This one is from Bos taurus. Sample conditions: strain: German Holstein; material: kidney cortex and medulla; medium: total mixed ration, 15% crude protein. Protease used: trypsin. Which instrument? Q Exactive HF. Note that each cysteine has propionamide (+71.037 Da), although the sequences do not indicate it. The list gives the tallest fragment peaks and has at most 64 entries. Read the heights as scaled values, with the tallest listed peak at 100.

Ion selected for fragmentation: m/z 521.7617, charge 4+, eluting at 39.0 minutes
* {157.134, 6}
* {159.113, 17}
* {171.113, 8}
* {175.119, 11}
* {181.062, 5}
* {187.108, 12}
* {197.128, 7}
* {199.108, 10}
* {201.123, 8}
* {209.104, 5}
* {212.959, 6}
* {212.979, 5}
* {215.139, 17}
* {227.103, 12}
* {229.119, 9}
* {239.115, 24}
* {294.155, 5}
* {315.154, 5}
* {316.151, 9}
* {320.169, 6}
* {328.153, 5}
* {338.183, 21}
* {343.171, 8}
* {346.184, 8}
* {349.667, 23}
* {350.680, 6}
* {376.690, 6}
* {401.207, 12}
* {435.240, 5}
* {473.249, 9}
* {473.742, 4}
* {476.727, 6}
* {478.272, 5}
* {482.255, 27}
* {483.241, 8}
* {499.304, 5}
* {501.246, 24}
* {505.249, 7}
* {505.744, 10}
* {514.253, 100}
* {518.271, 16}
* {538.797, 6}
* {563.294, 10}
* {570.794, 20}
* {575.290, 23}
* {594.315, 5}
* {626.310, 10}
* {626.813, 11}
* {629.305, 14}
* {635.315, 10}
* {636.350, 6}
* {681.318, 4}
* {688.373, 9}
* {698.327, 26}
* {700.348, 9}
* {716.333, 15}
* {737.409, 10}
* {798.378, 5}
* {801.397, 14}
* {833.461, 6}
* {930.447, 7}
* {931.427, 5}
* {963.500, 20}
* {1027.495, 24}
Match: HTVYQSVELPETHQM[Oxidation]LR (very strong)
PTMs: oxidation on M15 | Chemical formula: C90H142N26O29S | Calculated mass: 2083.0157 Da | Explained intensity: 78% | Bond coverage: 14 of 16 | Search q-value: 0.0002 | Species: Bos taurus | Termini: one end was not made by the enzyme | Residues whose order the peaks leave open: H1-T2, M15-L16
Interpreted peaks: 514.253: y8++, 482.255: y8-CH4SO++, 698.327: b6-H2O+, 501.246: b4+, 1027.495: y8+, 239.115: b2+, 349.667: b6-H2O++, 338.183: b3+, 570.794: y9++, 963.500: y8-CH4SO+, 159.113: internal SV-CO, 716.333: b6+, 629.305: b5+, 801.397: y6+, 187.108: internal SV, 227.103: internal PE, 401.207: y6++, 175.119: y1+, 626.813: y10-NH3++, 199.108: internal PE-CO, 563.294: y4+, 505.744: y8-NH3++, 635.315: y10++, 626.310: y10-H2O++, 737.409: y6-CH4SO+, 473.249: a4+, 316.151: internal SVE, 229.119: internal VE, 700.348: y5+, 483.241: b4-H2O+, 343.171: y8+++, 201.123: internal TV, 505.249: y8-H2O++, 930.447: y7+, 320.169: b3-H2O+, 350.680: y5++, 538.797: y9-CH4SO++, 798.378: b7-NH3+, 315.154: b5++, 328.153: internal PET, 435.240: y3+